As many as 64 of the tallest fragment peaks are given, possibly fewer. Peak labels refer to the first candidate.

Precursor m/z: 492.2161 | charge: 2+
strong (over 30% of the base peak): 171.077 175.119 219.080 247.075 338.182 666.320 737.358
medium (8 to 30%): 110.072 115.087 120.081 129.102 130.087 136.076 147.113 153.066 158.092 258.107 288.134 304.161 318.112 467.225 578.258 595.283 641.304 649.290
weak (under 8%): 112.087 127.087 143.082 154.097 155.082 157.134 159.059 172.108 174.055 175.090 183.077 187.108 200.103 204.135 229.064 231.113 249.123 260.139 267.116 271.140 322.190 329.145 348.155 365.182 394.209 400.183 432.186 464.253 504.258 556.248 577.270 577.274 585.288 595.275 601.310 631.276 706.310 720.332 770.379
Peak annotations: 175.119 -> y1 +R | 338.182 -> y2 +Y | 467.225 -> y3 +E | 595.283 -> y4 +Q | 666.320 -> y5 +A | 737.358 -> y6 +A | 247.075 -> b2 +DM | 318.112 -> b3 +A | 158.092 -> y1-17 | 577.274 -> y4-18 | 578.258 -> y4-17 | 649.290 -> y5-17 | 720.332 -> y6-17 | 229.064 -> b2-18 | 219.080 -> a2 | 115.087 -> int(AA-28) | 143.082 -> int(AA) | 172.108 -> int(AQ-28) | 200.103 -> int(AQ) | 258.107 -> int(QE) | 271.140 -> int(AAQ) | 329.145 -> int(AQE) | 400.183 -> int(AAQE) | 112.087 -> imm(R-17) | 136.076 -> imm(Y)
Best match: DMAAQEYR 99%
Elemental formula: C40H62N12O15S | Theoretical neutral mass: 982.4178 Da | Observed mass: 982.418 Da

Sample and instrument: Species listed for the study: Spodoptera frugiperda and Trichoplusia ni. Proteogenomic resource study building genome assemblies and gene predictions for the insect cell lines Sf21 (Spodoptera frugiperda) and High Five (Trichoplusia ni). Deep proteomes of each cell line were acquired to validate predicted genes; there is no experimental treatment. Experimental condition: strain: Sf21; material: cells; extract: tryptic peptides, high pH reversed-phase prefractionated; method: MaxQuant Andromeda peak list, HCD FTMS. Enzyme used for proteolysis: trypsin. Charge deconvolution was applied to those fragments whose charge was readable.